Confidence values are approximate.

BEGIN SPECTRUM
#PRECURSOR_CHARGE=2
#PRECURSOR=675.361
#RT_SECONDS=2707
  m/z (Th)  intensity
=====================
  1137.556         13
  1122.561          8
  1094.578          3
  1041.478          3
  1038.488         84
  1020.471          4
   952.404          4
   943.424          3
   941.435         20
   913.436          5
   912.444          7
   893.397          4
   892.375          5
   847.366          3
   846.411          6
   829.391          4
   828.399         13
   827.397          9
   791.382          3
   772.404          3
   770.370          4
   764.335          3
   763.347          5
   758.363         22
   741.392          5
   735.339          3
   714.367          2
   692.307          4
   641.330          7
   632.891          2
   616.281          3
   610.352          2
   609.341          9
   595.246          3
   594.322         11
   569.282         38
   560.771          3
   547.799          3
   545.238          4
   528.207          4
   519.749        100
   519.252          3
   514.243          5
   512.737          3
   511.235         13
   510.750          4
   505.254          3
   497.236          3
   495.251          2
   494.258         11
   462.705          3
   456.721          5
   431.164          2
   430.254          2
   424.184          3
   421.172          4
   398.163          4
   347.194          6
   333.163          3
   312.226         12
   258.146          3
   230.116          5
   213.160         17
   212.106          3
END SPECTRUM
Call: VLVPNGEFFAEK 99%
Modifications: none; Formula: C64H96N14O18; Explained intensity: 64%; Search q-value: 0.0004; From protein: Ribosome-associated translation inhibitor RaiA (raiA, A0A5C6KYZ4); Residues: 58-69; Order not shown by the fragments: V1-L2, A10-K12
Fragment matches: 213.160 (b2); 258.146 (y2-H2O); 312.226 (b3); 347.194 (y3); 424.184 (EFF internal); 462.705 (y8-NH3^2); 494.258 (y4); 511.235 (y9-NH3^2); 519.749 (y9^2); 545.238 (PNGEF internal); 560.771 (y10-NH3^2); 569.282 (y10^2); 641.330 (y5); 692.307 (PNGEFF internal); 770.370 (y6); 827.397 (y7); 941.435 (y8); 1020.471 (y9-H2O); 1038.488 (y9); 1137.556 (y10)

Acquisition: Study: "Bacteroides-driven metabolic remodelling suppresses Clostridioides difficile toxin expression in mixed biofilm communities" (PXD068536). The sample originates from Phocaeicola dorei CL02T00C15. Recorded for this sample: strain: CL02T00C15; medium: SAB+ broth. The enzyme used for digestion was trypsin. The spectra were recorded on timsTOF Pro.